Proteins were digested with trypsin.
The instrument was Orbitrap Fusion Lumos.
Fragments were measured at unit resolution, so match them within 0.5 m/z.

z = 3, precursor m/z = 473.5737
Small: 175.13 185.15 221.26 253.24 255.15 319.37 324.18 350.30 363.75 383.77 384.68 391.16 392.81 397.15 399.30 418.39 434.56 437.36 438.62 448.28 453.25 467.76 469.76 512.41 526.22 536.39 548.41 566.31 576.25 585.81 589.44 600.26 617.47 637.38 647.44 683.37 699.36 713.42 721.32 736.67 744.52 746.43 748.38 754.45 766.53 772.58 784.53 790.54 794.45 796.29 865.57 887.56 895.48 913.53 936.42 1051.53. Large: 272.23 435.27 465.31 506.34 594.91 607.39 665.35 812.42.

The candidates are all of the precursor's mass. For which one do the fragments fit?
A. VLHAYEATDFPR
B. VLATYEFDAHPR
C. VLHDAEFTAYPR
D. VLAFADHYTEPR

C. Matches among the b and y ions: 7 for A, 4 for B, 13 for C and 5 for D.

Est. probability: 99%
Assignments:
175.13,y1
272.23,y2
435.27,y3
506.34,y4
607.39,y5
754.45,y6
350.30,b3
465.31,b4
536.39,b5
665.35,b6
812.42,b7
913.53,b8
255.15,y2-17
589.44,y5-18
1051.53,y9-18
594.91,y10-18^2+
794.45,b7-18
895.48,b8-18
185.15,a2
437.36,a4
467.76,precursor-18^3+